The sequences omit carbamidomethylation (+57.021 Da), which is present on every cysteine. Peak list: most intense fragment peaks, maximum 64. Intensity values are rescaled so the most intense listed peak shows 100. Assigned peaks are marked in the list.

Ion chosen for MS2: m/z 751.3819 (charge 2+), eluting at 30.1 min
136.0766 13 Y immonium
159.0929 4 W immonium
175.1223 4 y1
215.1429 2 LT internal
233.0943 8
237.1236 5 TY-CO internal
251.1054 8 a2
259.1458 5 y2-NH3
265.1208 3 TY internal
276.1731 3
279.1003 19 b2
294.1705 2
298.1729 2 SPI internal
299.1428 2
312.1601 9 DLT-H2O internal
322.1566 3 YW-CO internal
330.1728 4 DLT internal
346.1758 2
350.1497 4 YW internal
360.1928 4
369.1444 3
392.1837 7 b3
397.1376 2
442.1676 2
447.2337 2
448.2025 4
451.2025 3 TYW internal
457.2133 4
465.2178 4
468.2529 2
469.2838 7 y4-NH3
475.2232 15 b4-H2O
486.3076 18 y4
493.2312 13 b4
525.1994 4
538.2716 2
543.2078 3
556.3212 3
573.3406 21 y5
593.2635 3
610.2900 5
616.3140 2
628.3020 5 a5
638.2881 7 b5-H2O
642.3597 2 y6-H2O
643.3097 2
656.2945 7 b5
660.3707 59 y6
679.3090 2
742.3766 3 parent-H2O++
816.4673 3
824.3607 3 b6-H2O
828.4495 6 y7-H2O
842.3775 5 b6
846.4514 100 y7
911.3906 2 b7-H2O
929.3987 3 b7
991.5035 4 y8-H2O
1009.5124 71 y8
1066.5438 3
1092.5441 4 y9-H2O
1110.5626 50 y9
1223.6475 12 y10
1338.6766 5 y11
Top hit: YDLTYWSSPITR
Confidence in the match: 0.99
Formula: C70H100N16O21; Calculated mass: 1500.7249 Da; Mass error: +16.2 ppm; Intensity explained: 87%; Cleavages seen: 9 of 11; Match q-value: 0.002; From protein: T9SS sorting signal type C domain-containing protein (Fjoh_0803, A5FLT3); Organism: Flavobacterium johnsoniae; Measured neutral mass: 1500.749 Da

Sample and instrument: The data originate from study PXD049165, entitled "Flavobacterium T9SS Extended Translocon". Derived from Flavobacterium johnsoniae UW101. Sample conditions: strain: UW101. Enzyme used for proteolysis: trypsin. Analysis was carried out on TripleTOF 5600.